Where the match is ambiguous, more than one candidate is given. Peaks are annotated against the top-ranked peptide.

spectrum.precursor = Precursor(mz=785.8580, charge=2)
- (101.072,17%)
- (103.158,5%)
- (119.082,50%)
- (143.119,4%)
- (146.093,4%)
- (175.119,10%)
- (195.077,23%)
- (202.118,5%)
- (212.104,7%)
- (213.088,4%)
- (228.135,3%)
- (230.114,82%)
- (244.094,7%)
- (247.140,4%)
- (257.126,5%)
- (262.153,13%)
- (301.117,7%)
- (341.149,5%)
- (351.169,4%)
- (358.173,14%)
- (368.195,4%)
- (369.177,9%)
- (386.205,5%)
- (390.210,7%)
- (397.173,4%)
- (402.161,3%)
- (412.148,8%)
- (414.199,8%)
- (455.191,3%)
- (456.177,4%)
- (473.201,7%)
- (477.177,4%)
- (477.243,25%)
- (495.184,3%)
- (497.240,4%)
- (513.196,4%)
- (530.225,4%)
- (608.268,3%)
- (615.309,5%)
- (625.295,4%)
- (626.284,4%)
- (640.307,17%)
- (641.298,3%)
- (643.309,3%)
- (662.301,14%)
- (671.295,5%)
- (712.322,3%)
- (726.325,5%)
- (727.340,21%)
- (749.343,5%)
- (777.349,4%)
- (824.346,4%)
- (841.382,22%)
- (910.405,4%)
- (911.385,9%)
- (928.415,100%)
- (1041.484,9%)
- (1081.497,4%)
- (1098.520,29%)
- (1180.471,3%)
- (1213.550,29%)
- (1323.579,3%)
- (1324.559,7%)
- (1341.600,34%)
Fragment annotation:
175.12,y1
262.15,y2
390.21,y3
477.24,y4
640.31,y5
727.34,y6
841.38,y7
928.42,y8
1098.52,y10
1213.55,y11
1341.60,y12
230.11,b2
358.17,b3
473.20,b4
530.23,b5
643.31,b6
910.41,y8-H2O
911.39,y8-NH3
1081.50,y10-NH3
662.30,y12-H2O²⁺
726.33,y13-H2O²⁺
212.10,b2-H2O
213.09,b2-NH3
341.15,b3-NH3
455.19,b4-H2O
456.18,b4-NH3
513.20,b5-NH3
625.30,b6-H2O
626.28,b6-NH3
712.32,b7-H2O
202.12,a2
615.31,a6
777.35,precursor-NH3²⁺
244.09,QD internal
257.13,QQ internal
301.12,QDG internal
414.20,QDGI internal
101.07,immonium Q
Ranked matches:
  TQQDGISNSYSQSR 99%
Modified residues: none
Chemical formula: C62H99N21O27
Monoisotopic mass: 1569.7019 Da
Matched intensity: 75%
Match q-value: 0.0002
Measured neutral mass: 1569.701 Da
Residues the ladder does not order: T1-Q2

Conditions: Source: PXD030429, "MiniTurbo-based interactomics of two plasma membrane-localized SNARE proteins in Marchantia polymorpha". The sample is from Marchantia polymorpha. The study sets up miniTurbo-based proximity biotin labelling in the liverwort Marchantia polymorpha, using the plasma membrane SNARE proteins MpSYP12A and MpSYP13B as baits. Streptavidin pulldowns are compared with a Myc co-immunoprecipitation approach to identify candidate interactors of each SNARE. Streptavidin or Myc-Trap pulldown, on-bead trypsin digestion, stage-tip desalting; nanoLC C18 (EASY-nLC) coupled to Q Exactive (Plus), DDA Top10/Top15 HCD. Protein cleavage by trypsin. Fragmentation by HCD; spectra measured on Q Exactive.